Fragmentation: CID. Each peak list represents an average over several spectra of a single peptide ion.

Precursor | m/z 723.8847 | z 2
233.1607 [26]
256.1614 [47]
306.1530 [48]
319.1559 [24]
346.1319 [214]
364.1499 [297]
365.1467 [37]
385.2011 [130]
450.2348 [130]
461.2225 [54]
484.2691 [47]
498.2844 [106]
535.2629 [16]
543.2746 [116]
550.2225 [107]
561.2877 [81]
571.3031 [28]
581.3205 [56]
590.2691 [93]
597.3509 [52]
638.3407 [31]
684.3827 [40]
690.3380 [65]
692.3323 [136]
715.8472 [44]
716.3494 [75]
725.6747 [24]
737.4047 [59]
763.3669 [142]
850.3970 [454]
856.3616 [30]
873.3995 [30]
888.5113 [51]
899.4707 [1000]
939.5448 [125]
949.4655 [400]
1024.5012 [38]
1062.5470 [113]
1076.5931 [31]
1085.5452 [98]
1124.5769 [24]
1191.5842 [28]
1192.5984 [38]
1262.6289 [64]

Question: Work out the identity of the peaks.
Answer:
y8	850.3970
y9	949.4655
y7	763.3669
y6	692.3323
b4	385.2011
y5-H2O	543.2746
y10	1062.5470
b5	498.2844
y5	561.2877
y12	1262.6289
b8-H2O	737.4047
b6	597.3509
b3	256.1614
b7	684.3827
y11 iso1	1192.5984
y11	1191.5842

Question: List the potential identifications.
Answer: AIAEIVSAMGELSR
Estimated confidence: secure, 99%